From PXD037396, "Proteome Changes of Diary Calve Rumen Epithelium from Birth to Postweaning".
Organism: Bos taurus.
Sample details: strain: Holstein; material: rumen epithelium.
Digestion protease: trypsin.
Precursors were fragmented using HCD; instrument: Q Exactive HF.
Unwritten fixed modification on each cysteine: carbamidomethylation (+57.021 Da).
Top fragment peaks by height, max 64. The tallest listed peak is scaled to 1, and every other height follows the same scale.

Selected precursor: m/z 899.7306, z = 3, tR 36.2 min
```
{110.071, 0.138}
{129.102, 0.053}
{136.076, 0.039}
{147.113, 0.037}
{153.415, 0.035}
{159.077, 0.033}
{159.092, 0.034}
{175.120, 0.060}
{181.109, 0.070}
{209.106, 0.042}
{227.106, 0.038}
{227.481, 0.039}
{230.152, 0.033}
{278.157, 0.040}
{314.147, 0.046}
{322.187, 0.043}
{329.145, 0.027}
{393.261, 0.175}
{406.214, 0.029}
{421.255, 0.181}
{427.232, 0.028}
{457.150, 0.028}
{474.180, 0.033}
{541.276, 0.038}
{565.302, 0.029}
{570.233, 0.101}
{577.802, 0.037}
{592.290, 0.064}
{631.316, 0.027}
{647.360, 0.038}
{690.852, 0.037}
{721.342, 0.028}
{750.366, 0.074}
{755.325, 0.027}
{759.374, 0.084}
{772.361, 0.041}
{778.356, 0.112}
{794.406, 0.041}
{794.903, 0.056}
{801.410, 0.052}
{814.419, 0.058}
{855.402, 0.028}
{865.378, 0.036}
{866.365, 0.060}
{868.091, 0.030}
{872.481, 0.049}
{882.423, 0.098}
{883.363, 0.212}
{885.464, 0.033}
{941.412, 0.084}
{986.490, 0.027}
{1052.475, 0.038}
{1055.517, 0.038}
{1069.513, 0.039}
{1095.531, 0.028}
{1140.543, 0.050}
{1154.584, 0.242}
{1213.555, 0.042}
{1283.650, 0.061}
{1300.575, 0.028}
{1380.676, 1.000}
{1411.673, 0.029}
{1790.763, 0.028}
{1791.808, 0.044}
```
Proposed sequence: ASSTCGLTKPETYCAQYGEWQMK as its M+1 isotope (confidence 90%)
Mods: only the fixed ones
Matched intensity: 13%
Bonds covered: 9 of 22
From protein: Laminin subunit beta 3 (LAMB3, F1MMK1)
Position in protein: 43-65
Organism: Bos taurus
Order not shown by the fragments: A1-S2, S3-K9, P10-Q16
What each peak is: y6 (778.36); y7 (941.41); y4 (592.29); y1-H2O (129.10); y2 (278.16); imm(Y) (136.08); y1 (147.11); imm(W) (159.09); b2 (159.08); y3 (406.21); y14 (1790.76); y5 (721.34); b4-H2O (329.15)